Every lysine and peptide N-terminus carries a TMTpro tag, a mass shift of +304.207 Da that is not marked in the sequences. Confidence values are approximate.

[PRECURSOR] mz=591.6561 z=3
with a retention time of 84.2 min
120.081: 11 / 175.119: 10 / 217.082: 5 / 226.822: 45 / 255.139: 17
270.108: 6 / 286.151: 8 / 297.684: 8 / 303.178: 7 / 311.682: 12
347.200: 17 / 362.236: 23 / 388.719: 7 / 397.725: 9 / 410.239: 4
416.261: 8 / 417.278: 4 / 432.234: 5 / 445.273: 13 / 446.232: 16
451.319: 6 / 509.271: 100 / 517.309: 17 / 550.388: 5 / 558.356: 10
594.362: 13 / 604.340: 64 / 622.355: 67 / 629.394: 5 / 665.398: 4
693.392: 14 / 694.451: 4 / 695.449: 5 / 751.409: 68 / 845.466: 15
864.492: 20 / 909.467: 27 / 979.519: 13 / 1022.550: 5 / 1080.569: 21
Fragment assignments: Imm-F (120.081); y_1+ (175.119); int. TD (217.082); y_2-NH3+ (286.151); y_2+ (303.178); b_1+ (362.236); y_3+ (416.261); b_2-CH4SO+ (445.273); b_2+ (509.271); y_4+ (517.309); b_3-CH4SO+ (558.356); a_3+ (594.362); y_5+ (604.340); b_3+ (622.355); b_4-CH4SO+ (629.394); a_4+ (665.398); b_4+ (693.392); y_6+ (751.409); b_6-CH4SO+ (845.466); y_7+ (864.492); b_6+ (909.467); y_8+ (979.519); b_7+ (1022.550); y_9+ (1080.569)
Putative peptide: GM(+15.99)LATDLFSTLQR
Est. probability: 0.99
Formula: C71[13C]7H130N18[15N]2O24S
Precursor error: +0.1 ppm
Backbone bonds with an ion: 12 of 12
Observed mass: 1771.946 Da
Order not shown by the fragments: none

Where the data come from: Proteins were proteolysed with trypsin. Spectrometer: Orbitrap Fusion Lumos.